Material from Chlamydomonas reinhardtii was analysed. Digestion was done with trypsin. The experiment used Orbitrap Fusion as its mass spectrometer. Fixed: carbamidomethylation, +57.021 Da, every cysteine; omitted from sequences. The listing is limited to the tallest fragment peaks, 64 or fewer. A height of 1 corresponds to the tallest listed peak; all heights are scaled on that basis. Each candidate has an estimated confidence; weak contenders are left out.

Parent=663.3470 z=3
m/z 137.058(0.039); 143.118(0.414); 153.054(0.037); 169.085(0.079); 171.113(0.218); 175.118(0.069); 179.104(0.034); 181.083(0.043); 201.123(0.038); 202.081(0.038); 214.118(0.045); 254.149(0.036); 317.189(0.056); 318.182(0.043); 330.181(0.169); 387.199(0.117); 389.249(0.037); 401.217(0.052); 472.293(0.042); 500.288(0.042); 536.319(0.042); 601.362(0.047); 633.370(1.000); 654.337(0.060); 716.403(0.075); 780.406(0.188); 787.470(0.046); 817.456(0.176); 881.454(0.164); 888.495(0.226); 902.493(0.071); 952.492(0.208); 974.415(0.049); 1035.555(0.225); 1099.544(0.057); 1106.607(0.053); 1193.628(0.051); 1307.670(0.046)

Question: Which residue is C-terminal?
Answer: R, that is, arginine.

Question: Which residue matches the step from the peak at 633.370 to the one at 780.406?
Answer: Peak-to-peak difference 147.036; matches methionine (M) with oxidation, residue mass 147.035.

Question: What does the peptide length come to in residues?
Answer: 18 residues.

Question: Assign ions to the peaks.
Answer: 175.118 y(1), 389.249 y(3), 536.319 y(4), 633.370 y(5), 317.189 y(5)++, 780.406 y(6), 881.454 y(7), 952.492 y(8), 171.113 b(2), 318.182 b(3), 716.403 y(6)-CH4SO, 817.456 y(7)-CH4SO, 888.495 y(8)-CH4SO, 1035.555 y(9)-CH4SO, 1193.628 y(11)-CH4SO, 1307.670 y(12)-CH4SO, 387.199 b(4)-H2O, 500.288 b(5)-H2O, 143.118 a(2), 201.123 SL internal, 202.081 NS internal, 214.118 VN internal

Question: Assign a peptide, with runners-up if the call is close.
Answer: AVFSLVNSAFATM(+15.99)PFTLR - 99%

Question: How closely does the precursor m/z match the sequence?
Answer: The m/z calculates to 663.3485, so the error is -2.3 ppm.

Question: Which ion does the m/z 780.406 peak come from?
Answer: You are looking at y(6) at m/z 780.406, which corresponds to the last 6 residues (MPFTLR), charge 1+.

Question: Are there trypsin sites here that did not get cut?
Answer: The peptide contains none.

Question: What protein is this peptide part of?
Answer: Peptidase M24 domain-containing protein (CHLRE_13g604650v5, A8JAW4), residues 260 to 277.